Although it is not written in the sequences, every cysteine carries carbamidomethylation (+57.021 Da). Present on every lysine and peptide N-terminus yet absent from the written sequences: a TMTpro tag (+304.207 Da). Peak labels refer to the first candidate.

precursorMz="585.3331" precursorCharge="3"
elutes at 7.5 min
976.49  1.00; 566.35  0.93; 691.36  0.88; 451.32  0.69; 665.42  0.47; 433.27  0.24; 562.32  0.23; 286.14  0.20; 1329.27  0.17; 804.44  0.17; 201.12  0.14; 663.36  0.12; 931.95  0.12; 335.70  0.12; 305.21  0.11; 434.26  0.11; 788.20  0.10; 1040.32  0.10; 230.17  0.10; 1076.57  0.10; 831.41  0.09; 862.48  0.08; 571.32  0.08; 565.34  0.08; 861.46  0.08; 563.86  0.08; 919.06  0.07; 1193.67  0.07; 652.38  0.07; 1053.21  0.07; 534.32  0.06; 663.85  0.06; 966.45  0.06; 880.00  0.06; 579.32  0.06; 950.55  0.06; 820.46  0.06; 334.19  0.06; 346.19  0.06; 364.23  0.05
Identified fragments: y1 451.32; y2 566.35; y3 665.42; y6 950.55; b1 433.27; b2 562.32; b3 691.36; b4 804.44; b5 861.46; b6 976.49; a2 534.32; a3 663.36; precursor-H2O+++ 579.32; LGD internal 286.14; whole tag 305.21
ID: QEELGDLVDK
Est. probability: 99%
Runners-up: n/a
Monoisotopic mass: 1752.9755 Da
Mass error: +1.1 ppm
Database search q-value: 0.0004
Protein: Huntingtin-interacting protein 1 (HIP1, O00291)
Residues: 776-785
Taxon: Homo sapiens

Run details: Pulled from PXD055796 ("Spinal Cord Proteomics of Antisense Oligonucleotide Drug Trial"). Origin (species): Homo sapiens. Conditions of this sample: run type: fraction series; material: spinal cord tissue; extract: high-pH reversed-phase peptide fraction; fraction: 49. The digestion used trypsin. Fragmentation was carried out by HCD, with Orbitrap Astral as the instrument.